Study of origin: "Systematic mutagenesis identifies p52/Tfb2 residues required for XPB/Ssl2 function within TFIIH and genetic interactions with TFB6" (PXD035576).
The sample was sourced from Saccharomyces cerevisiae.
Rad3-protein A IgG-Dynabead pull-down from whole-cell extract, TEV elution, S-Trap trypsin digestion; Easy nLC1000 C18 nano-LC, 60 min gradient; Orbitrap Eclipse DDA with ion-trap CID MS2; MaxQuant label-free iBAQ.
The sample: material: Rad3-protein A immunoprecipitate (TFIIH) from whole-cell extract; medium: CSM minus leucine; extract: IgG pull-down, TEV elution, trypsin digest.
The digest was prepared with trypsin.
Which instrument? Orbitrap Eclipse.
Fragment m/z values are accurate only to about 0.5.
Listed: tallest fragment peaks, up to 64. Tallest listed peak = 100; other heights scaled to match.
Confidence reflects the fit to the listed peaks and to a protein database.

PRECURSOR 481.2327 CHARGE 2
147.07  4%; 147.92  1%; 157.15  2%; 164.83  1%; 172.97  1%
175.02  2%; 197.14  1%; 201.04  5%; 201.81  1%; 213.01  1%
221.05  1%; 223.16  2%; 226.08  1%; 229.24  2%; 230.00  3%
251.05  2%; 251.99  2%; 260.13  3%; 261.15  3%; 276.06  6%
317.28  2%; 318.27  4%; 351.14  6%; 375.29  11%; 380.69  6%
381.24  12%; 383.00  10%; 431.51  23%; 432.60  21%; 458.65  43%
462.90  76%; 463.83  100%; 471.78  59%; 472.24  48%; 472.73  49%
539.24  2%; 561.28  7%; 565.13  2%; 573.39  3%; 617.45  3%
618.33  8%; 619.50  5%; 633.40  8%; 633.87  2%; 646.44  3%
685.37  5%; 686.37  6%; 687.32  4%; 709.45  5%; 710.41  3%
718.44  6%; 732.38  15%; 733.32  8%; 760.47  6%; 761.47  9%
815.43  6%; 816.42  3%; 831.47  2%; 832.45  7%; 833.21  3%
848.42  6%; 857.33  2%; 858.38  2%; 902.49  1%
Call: NDDSVNGIK
Match confidence: confident
Modified residues: none
Molecular formula: C38H64N12O17
Calculated mass: 960.4512 Da
Precursor error: -0.4 ppm
Intensity explained: 19%
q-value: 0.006
Protein: N-terminal acetyltransferase A complex subunit NAT1 (NAT1, P12945)
Organism: Saccharomyces cerevisiae
Observed mass: 960.451 Da
Order not shown by the fragments: N1-D2, D3-V5, N6-G7
What each peak is: y1 147.07, y2 260.13, y4 431.51, prec-H2O++ 471.78, b7-NH3 685.37, y7 732.38, y7 13C 733.32, b8 815.43, b8 13C 816.42